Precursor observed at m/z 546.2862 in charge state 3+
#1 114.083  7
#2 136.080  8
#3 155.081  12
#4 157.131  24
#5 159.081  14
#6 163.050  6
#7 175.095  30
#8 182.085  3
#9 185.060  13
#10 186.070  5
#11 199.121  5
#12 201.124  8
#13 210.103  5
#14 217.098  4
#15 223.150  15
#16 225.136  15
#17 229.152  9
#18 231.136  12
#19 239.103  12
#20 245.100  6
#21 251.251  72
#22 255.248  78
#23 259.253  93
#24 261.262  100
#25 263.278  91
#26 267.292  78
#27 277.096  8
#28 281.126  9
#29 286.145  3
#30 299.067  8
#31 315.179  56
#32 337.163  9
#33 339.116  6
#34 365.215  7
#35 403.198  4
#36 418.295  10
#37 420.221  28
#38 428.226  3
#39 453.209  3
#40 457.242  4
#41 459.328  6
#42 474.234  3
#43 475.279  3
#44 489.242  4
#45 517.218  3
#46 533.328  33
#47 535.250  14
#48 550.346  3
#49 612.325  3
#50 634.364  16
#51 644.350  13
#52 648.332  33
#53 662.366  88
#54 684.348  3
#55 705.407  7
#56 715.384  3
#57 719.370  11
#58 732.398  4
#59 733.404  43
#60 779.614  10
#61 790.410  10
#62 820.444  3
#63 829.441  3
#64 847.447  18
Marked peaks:
420.221 y_4
535.250 y_5
648.332 y_6
719.370 y_7
790.410 y_8
418.295 b_1
533.328 b_2
662.366 b_3
733.404 b_4
847.447 b_5
315.179 y_3-H2O
403.198 y_4-NH3
644.350 b_3-H2O
715.384 b_4-H2O
829.441 b_5-H2O
634.364 a_3
705.407 a_4
Potential peptides: {"[TMTpro]-LDEANAALDSASR": 0.99}
Modifications: a TMTpro tag on the N-terminus | Formula: C61[13C]7H114N18[15N]2O26 | Calculated monoisotopic mass: 1635.8389 Da | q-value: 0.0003 | Neutral mass: 1635.837 Da | Order taken from the database: S10-R13

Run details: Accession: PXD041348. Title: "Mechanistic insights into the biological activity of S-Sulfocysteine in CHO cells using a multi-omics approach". The sample under study is from Cricetulus griseus. Digestion of the proteins employed trypsin. MS instrument: timsTOF Pro.